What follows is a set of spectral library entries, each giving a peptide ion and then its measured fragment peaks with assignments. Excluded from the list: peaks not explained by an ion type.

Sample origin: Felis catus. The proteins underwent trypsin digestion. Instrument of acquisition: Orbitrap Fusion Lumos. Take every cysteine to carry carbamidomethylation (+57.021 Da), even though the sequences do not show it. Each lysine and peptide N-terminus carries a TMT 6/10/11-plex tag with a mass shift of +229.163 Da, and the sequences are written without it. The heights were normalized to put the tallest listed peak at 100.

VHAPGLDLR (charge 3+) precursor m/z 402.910
    x=110.0708 y=29 immonium H
    x=155.0809 y=10 int(PG)
    x=157.1078 y=1 y1-H2O
    x=158.0918 y=5 y1-NH3
    x=171.1122 y=2 int(GL)
    x=175.1183 y=21 y1
    x=201.1225 y=4 int(LD-CO)
    x=229.1175 y=3 int(LD)
    x=230.1694 y=24 cleaved tag
    x=233.6516 y=32 b2++
    x=268.1647 y=4 int(PGL)
    x=271.1755 y=7 y2-NH3
    x=286.1388 y=4 int(GLD)
    x=288.2021 y=100 y2
    x=301.2427 y=24 a1
    x=329.2375 y=66 b1
    x=335.6967 y=12 y6++
    x=346.2069 y=3 b5++
    x=383.1913 y=14 int(PGLD)
    x=386.2021 y=5 y3-NH3
    x=438.3010 y=16 a2
    x=466.2957 y=66 b2
    x=509.3375 y=7 a3
    x=516.3121 y=5 y4
    x=537.3325 y=15 b3
    x=556.3073 y=2 y5-NH3
    x=573.3330 y=42 y5
    x=653.3592 y=3 y6-NH3
    x=670.3852 y=37 y6
Estimated probability: 99%

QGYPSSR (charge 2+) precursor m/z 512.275
    x=112.0864 y=8 immonium R-NH3
    x=136.0750 y=7 immonium Y
    x=158.0917 y=11 y1-NH3
    x=175.1182 y=57 y1
    x=185.0917 y=4 int(PS)
    x=230.1694 y=49 cleaved tag
    x=245.1237 y=16 y2-NH3
    x=262.1497 y=7 y2
    x=330.2329 y=13 a1
    x=332.1560 y=5 y3-NH3
    x=358.2281 y=25 b1
    x=415.2493 y=31 b2
    x=429.2079 y=36 y4-NH3
    x=446.2348 y=21 y4
    x=503.2684 y=56 precursor-H2O++
    x=503.7607 y=21 precursor-NH3++
    x=550.3170 y=28 a3
    x=578.3121 y=100 b3
    x=609.2962 y=6 y5
    x=649.2910 y=4 y6-NH3
    x=666.3185 y=38 y6
    x=734.4016 y=9 a5
    x=744.3882 y=9 b5-H2O
    x=762.3967 y=48 b5
    x=821.4323 y=15 a6
    x=831.4180 y=5 b6-H2O
    x=849.4205 y=17 b6
Estimated probability: 90%

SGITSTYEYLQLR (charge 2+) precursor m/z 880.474
    x=136.0751 y=60 immonium Y
    x=158.0919 y=19 y1-NH3
    x=175.1184 y=84 y1
    x=230.1694 y=100 cleaved tag
    x=288.2023 y=15 y2
    x=317.2016 y=23 b1
    x=374.2229 y=48 b2
    x=459.3104 y=32 a3
    x=487.3070 y=41 b3
    x=588.3535 y=31 b4
    x=675.3849 y=17 b5
    x=692.4072 y=26 y5
    x=758.4194 y=20 b6-H2O
    x=776.4349 y=31 b6
    x=939.5027 y=14 b7
    x=1068.5394 y=51 b8
    x=1085.5651 y=14 y8
    x=1231.5950 y=23 b9
    x=1273.6298 y=14 y10
Estimated probability: 99%

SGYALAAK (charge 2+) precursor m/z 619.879
    x=136.0747 y=9 immonium Y
    x=230.1691 y=100 cleaved tag
    x=289.2070 y=7 a1
    x=317.2011 y=12 b1
    x=374.2232 y=14 b2
    x=376.2744 y=45 y1
    x=447.3113 y=36 y2
    x=509.2903 y=22 a3
    x=518.3481 y=40 y3
    x=537.2848 y=30 b3
    x=580.3290 y=9 a4
    x=608.3221 y=58 b4
    x=610.8727 y=17 precursor-H2O++
    x=631.4310 y=36 y4
    x=702.4679 y=38 y5
    x=721.4066 y=45 b5
    x=792.4408 y=41 b6
    x=863.4752 y=23 b7
    x=865.5275 y=14 y6
    x=922.5533 y=25 y7
Estimated probability: 99%